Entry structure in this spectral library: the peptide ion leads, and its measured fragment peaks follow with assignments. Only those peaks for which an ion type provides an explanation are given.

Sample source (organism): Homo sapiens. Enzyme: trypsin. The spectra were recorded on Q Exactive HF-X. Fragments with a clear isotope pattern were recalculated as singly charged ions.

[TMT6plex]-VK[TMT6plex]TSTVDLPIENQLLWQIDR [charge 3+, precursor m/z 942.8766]
159.092	4	immonium W
175.120	16	y1
183.150	10	int. LP-CO
211.145	5	int. LP
230.171	21	cleaved tag
315.147	2	int. WQ
340.188	3	int. PIE
531.291	3	y4
686.499	3	b2
717.371	6	y5
830.455	6	y6
874.579	4	b4
947.632	5	a5
975.628	9	b5
1046.700	5	a6
1074.698	5	b6
1185.641	7	y9
1189.724	100	b7
1274.812	3	a8
1302.809	21	b8
1314.684	7	y10
1399.861	6	b9
1427.768	3	y11
1512.951	3	b10
1524.822	11	y12
Estimated probability: 0.99

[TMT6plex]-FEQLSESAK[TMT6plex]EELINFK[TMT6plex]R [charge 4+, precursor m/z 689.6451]
101.071	2	immonium Q
102.055	3	immonium E
120.081	9	immonium F
158.093	2	y1-NH3
175.120	16	y1
230.171	35	cleaved tag
349.245	3	a1
377.240	5	b1
478.288	3	a2
506.283	7	b2
634.342	12	b3
747.428	6	b4
776.466	4	y4-NH3
793.492	2	y4
834.459	3	b5
963.502	3	b6
1019.659	7	y6
1148.705	4	y7
1277.748	3	y8
1607.875	3	b10
1708.926	3	a11
1736.915	8	b11
1793.080	4	y11
1850.002	3	b12
1922.121	3	y12
2009.150	8	y13
2122.234	3	y14
2233.271	2	y15-NH3
2250.293	2	y15
2379.338	6	y16
2581.436	8	b16
2755.573	100	parent
Estimated probability: 0.99

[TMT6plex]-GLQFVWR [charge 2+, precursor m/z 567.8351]
101.071	2	immonium Q
112.087	3	immonium R-NH3
120.081	19	immonium F
158.093	6	y1-NH3
159.092	25	immonium W
175.119	30	y1
230.171	100	cleaved tag
287.194	6	b1
344.173	8	y2-NH3
361.199	4	y2
372.282	3	a2
375.203	2	int. QFV
400.277	7	b2
500.340	3	a3
528.336	27	b3
607.337	2	y4
647.409	8	a4
675.404	22	b4
746.478	4	a5
774.474	8	b5
848.481	2	y6
1134.663	17	parent
Estimated probability: 0.95

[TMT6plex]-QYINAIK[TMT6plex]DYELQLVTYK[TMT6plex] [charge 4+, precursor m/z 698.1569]
101.071	11	immonium Q
102.055	7	immonium E
136.076	39	immonium Y
173.129	4	int. VT-CO
185.165	6	int. LV-CO
201.124	7	int. VT
213.160	3	int. LV
230.171	62	cleaved tag
242.151	11	int. LQ
251.103	9	int. DY-CO
279.098	4	int. DY
330.234	4	a1
358.230	21	b1
376.277	64	y1
408.141	4	int. DYE
473.293	9	int. K[TMT6plex]D
493.299	4	a2
521.294	25	b2
539.341	48	y2
586.378	3	int. IK[TMT6plex]D
606.382	10	a3
634.378	25	b3
640.389	79	y3
721.449	4	y4-H2O
739.458	26	y4
748.421	23	b4
765.401	9	int. K[TMT6plex]DYE
819.458	28	b5
852.543	8	y5
932.539	4	b6
1261.806	4	a7
1289.802	32	b7
1387.802	5	b8-NH3
1404.829	65	b8
1539.899	5	a9
1567.893	23	b9
1668.941	21	a10
1696.937	100	b10
1782.027	7	a11
1810.023	31	b11
1910.084	14	a12
1938.080	39	b12
Estimated probability: 0.99